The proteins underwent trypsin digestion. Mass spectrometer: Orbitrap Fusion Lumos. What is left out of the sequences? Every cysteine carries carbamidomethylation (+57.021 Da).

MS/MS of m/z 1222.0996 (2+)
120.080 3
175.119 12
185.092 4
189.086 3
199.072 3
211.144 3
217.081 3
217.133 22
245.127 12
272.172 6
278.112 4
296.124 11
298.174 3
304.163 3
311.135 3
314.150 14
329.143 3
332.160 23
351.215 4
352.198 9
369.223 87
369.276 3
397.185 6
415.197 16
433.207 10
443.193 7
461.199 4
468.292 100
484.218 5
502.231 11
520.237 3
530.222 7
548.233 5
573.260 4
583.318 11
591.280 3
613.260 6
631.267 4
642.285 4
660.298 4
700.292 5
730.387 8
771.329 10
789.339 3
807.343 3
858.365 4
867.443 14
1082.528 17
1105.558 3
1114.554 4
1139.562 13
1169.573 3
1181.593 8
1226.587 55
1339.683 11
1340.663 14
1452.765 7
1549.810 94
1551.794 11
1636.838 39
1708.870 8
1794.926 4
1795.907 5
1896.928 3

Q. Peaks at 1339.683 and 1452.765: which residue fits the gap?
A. That is a gap of 113.082, so it matches leucine or isoleucine (L/I) (residue mass 113.084).

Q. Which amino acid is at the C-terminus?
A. Arginine (R).

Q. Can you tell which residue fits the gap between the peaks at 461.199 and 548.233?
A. Peak-to-peak difference 87.034; matches serine (S), residue mass 87.032.

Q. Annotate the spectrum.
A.
175.119  y1 +R
272.172  y2 +P
369.223  y3 +P
468.292  y4 +V
583.318  y5 +D
730.387  y6 +F
867.443  y7 +H
1082.528  y9 +SQ
1139.562  y10 +G
1226.587  y11 +S
1339.683  y12 +L
1452.765  y13 +L
1549.810  y14 +P
1636.838  y15 +S
1794.926  y17 +SA
217.081  b2 +ES
461.199  b4 +PF
548.233  b5 +S
807.343  b8 +TSA
351.215  y3-H2O
352.198  y3-NH3
1105.558  y21-NH3++
199.072  b2-H2O
296.124  b3-H2O
443.193  b4-H2O
530.222  b5-H2O
631.267  b6-H2O
789.339  b8-H2O
189.086  a2
433.207  a4
520.237  a5
185.092  int(SP)
211.144  int(PL)
217.133  int(PF-CO)
245.127  int(PF)
298.174  int(SPL)
314.150  int(SPF-H2O)
332.160  int(SPF)
591.280  int(PFSTSA)
120.080  immonium F

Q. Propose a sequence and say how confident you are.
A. ESPFSTSASPLLSGSQHFDVPPR (prob. 99%)

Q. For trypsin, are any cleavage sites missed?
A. Missed sites: 0.

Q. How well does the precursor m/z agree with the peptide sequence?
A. Calculated m/z: 1222.0981; error: +1.3 ppm.

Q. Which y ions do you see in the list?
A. y1, y2, y3, y4, y5, y6, y7, y9, y10, y11, y12, y13, y14, y15 and y17.